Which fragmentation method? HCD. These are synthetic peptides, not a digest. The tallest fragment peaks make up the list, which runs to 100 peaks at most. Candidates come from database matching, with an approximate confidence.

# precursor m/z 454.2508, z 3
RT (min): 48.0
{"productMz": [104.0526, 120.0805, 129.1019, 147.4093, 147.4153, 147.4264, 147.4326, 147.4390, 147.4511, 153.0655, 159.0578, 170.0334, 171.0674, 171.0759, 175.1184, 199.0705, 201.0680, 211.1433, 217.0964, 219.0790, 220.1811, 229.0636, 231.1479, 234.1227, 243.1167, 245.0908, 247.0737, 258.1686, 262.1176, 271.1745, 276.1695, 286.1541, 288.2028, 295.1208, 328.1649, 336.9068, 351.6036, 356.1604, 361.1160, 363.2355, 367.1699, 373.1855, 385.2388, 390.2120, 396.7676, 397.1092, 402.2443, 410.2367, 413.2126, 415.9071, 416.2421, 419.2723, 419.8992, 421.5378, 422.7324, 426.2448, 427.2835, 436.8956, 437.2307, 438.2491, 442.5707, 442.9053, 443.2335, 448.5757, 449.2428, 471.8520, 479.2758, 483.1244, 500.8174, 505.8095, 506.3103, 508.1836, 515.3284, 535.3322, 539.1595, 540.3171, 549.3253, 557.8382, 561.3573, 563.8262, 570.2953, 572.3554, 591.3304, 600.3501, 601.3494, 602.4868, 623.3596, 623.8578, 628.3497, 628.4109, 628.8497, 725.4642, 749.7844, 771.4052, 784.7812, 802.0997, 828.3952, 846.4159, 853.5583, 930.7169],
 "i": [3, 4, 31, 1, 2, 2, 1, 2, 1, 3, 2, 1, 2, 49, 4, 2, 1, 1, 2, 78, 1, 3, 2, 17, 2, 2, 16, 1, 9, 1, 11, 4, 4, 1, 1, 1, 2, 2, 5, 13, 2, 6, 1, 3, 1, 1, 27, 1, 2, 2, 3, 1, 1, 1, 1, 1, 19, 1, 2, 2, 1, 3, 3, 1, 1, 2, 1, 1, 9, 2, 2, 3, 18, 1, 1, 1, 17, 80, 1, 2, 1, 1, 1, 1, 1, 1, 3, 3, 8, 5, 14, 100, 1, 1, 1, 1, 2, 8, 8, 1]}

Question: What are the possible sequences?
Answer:
  DMNFKPLINLR | firm

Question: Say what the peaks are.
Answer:
- 104.05: imm(M)
- 120.08: imm(F)
- 175.12: y1
- 211.14: internal-PL
- 219.08: a2
- 229.06: b2-H2O
- 234.12: internal-NF-CO
- 247.07: b2
- 258.17: y4(2+)
- 262.12: internal-NF
- 271.17: y2-NH3
- 276.17: internal-FK
- 288.20: y2
- 361.12: b3
- 363.24: y6(2+)
- 367.17: b6(2+)
- 390.21: internal-NFK
- 402.24: y3
- 415.91: y10(3+)
- 427.28: y7(2+)
- 448.58: p-NH3(3+)
- 500.82: y8(2+)
- 508.18: b4
- 515.33: y4
- 549.33: y9-NH3(2+)
- 557.84: y9(2+)
- 623.36: y10(2+)
- 623.86: y10(2+)+i
- 628.41: y5
- 725.46: y6
- 846.42: b7
- 853.56: y7